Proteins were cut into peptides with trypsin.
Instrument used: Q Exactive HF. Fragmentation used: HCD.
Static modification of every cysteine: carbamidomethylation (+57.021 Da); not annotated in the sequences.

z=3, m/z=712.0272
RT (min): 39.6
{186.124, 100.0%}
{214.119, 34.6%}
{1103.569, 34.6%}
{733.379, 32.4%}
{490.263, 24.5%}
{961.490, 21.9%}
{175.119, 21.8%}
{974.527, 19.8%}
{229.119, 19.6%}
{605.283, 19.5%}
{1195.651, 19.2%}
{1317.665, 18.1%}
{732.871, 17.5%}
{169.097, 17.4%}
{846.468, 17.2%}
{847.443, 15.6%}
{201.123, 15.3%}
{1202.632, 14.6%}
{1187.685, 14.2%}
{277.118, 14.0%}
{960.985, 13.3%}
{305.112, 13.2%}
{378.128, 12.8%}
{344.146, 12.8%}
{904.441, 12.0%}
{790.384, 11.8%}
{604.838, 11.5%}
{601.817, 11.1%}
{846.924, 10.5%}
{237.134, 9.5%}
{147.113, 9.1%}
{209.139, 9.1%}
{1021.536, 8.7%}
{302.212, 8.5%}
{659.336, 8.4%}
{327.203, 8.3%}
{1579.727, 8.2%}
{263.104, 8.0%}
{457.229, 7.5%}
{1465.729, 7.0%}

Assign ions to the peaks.
y1 +R 175.119
y4 +SID 490.263
y5 +D 605.283
y6 +K 733.379
y7 +L 846.468
y8 +Q 974.527
y9 +E 1103.569
y10 +V 1202.632
y10^2 601.817
y11 +D 1317.665
y11^2 659.336
y12^2 +F 732.871
y13^2 +D 790.384
y14^2 +L 846.924
y15^2 +D 904.441
y16^2 +L 960.985
b2 +NV 214.119
b3 +L 327.203
a2 186.124
SI internal 201.123
LD internal 229.119
DF internal 263.104
DLD internal 344.146
DFD internal 378.128
LDLD internal 457.229
y16^2 13C 961.490

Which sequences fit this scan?
NVLDLDFDVEQLKDSIDR
P(correct): 0.99
Alternatives: none close

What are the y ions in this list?
y1, y4, y5, y6, y7, y8, y9, y10, y11, y12, y13, y14, y15 and y16.